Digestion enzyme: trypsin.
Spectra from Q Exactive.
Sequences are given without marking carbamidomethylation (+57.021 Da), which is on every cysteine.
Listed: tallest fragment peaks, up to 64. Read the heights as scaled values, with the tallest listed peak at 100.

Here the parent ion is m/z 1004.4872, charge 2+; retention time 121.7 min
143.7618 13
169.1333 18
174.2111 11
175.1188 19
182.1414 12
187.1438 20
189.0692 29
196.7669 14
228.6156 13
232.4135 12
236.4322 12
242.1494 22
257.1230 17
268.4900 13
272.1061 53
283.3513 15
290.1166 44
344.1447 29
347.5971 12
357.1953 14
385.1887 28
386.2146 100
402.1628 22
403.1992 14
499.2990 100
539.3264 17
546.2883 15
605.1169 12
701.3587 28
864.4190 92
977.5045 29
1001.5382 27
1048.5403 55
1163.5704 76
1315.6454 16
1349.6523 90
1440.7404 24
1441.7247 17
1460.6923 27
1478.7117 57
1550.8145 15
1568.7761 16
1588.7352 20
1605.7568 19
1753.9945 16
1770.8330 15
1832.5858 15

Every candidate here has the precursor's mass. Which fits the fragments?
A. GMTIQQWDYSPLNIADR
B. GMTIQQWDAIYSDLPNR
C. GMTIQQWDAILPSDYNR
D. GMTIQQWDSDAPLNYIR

Choice B, GMTIQQWDAIYSDLPNR. A count of matched b and y ions gives 8 for A, 13 for B, 11 for C and 8 for D.

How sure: confident
Peak identities: {"175.1188": "y1", "386.2146": "y3", "499.2990": "y4", "701.3587": "y6", "864.4190": "y7", "977.5045": "y8", "1048.5403": "y9", "1163.5704": "y10", "1349.6523": "y11", "1605.7568": "y13", "189.0692": "b2", "290.1166": "b3", "403.1992": "b4", "1460.6923": "y12-NH3", "1588.7352": "y13-NH3", "272.1061": "b3-H2O", "385.1887": "b4-H2O", "242.1494": "internal-IQ", "257.1230": "internal-QQ"}